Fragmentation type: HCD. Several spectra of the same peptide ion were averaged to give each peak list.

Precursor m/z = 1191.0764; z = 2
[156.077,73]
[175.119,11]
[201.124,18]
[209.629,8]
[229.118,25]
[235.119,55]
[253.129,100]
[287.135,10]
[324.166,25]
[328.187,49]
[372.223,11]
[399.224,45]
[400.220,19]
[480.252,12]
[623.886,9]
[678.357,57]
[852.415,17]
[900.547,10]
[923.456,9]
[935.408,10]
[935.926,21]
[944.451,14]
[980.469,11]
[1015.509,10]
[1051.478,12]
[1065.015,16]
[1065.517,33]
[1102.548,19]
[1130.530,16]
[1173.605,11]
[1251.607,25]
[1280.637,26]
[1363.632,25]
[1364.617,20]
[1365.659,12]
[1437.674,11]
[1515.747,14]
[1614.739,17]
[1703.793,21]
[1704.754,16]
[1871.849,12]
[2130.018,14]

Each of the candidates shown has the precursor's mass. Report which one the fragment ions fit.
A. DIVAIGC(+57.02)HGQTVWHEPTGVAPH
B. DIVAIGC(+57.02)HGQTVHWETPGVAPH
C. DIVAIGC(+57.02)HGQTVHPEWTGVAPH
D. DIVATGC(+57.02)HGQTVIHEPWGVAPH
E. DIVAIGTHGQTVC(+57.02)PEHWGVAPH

Option A. b and y ions with a match: 19 for A, 17 for B, 15 for C, 8 for D and 9 for E.

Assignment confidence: 99%
Annotation:
ion	m/z
y1	156.077
y2	253.129
y3	324.166
y5	480.252
y7	678.357
y9	944.451
y10	1130.530
y14	1515.747
y17++	935.408
b2	229.118
b3	328.187
b4	399.224
b9	923.456
b10	1051.478
b12	1251.607
b13	1437.674
b15	1703.793
b15++	852.415
b20++	1065.015
y2-H2O	235.119
a2	201.124
int. GQT	287.135
b20++ iso1	1065.517